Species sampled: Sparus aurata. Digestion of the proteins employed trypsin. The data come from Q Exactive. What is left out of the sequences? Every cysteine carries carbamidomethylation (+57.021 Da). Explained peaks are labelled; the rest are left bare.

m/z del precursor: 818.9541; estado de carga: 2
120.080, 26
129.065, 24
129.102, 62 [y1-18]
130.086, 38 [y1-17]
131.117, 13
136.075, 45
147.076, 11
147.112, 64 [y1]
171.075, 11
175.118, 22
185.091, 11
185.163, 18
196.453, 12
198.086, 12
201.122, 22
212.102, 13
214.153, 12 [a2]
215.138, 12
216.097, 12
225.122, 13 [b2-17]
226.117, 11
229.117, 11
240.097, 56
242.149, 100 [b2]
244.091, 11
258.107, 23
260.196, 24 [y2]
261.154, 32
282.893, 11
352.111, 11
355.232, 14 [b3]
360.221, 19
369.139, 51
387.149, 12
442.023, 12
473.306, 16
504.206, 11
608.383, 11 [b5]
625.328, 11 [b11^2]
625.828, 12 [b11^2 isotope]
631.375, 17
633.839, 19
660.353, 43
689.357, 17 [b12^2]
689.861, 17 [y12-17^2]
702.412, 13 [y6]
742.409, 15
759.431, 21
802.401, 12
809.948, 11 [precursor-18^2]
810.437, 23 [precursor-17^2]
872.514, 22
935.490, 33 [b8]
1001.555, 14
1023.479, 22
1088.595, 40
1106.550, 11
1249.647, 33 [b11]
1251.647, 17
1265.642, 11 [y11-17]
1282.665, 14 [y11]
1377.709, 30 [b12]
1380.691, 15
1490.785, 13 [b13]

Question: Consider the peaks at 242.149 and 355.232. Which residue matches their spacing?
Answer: Gap of 113.083 observed, consistent with residue mass 113.084 for leucine or isoleucine (L/I).

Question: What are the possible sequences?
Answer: IQIPRPDDLSNQIK 99%

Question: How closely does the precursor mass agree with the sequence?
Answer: The m/z calculates to 818.9545, so the error is -0.5 ppm.

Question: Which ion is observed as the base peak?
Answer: The ion at m/z 242.149 is b2, corresponding to the first 2 residues (IQ), charge 1+.

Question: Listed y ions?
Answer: y1, y2, y6 and y11.

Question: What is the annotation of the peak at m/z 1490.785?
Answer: What appears at m/z 1490.785 is b13, namely the first 13 residues (IQIPRPDDLSNQI), charge 1+.